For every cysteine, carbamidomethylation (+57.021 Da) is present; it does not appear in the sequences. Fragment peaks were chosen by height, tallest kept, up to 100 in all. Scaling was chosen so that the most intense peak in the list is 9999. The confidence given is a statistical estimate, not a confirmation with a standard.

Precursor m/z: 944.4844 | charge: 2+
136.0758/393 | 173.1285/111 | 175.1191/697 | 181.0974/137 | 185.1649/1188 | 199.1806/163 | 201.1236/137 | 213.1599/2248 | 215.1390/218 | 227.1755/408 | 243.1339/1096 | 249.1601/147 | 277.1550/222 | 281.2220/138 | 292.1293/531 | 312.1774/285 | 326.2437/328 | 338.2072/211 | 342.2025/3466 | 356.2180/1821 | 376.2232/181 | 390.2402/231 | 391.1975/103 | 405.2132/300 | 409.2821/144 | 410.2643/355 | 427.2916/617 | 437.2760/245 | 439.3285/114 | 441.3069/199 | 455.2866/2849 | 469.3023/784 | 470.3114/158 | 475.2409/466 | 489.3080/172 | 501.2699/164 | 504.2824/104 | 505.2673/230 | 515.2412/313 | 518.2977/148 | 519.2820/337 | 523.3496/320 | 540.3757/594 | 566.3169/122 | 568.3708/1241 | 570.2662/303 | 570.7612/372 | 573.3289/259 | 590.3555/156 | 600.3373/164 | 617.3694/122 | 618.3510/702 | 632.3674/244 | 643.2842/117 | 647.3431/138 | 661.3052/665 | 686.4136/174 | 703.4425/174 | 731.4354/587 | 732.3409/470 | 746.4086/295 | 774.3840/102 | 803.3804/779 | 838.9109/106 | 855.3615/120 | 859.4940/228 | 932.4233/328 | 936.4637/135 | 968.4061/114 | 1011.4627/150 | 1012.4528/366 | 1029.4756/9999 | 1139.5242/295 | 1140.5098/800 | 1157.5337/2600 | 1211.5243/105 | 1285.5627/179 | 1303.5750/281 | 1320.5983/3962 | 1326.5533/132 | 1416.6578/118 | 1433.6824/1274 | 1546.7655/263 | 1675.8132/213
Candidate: VLELLYQPEAAGEYHR (confidence 99%)
Molecular formula: C86H130N22O26
Calculated mass: 1886.9527 Da
Mass error: +0.8 ppm
Share of listed intensity explained: 88%
Protein's organism: Photorhabdus laumondii
Observed mass: 1886.954 Da
Order not shown by the fragments: V1-L2, G12-E13
Ion assignments: 1029.48: y9 | 1320.60: y11 | 342.20: b3 | 455.29: b4 | 1157.53: y10 | 213.16: b2 | 356.22: int(LEL) | 1433.68: y12 | 568.37: b5 | 185.16: a2 | 243.13: int(LE) | 1140.51: y10-NH3 | 469.30: int(LELL) | 803.38: y7 | 175.12: y1 | 661.31: y5 | 427.29: a4 | 540.38: a5 | 731.44: b6 | 292.13: int(YQ) | 732.34: y6 | 475.24: y3 | 227.18: int(LL) | 136.08: Imm-Y | 570.76: y10-NH3 2+ | 1012.45: y9-NH3 | 519.28: int(ELLY) | 932.42: y8 | 515.24: y9 2+ | 570.27: y10-H2O 2+ | 405.21: int(LYQ) | 1139.52: y10-H2O | 312.18: y2 | 1303.58: y11-NH3 | 1546.77: y13 | 437.28: b4-H2O | 390.24: int(LLY) | 859.49: b7 | 277.16: int(LY) | 215.14: int(LE-CO) | 1675.81: y14 | 338.21: int(LEL-H2O) | 703.44: a6 | 199.18: int(LL-CO) | 470.31: int(LELL) iso1 | 1011.46: y9-H2O | 518.30: int(LLYQ) | 249.16: int(LY-CO) | 1416.66: y12-NH3

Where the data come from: This one is from Photorhabdus laumondii. Proteolysis was carried out with trypsin. Instrument | Q Exactive.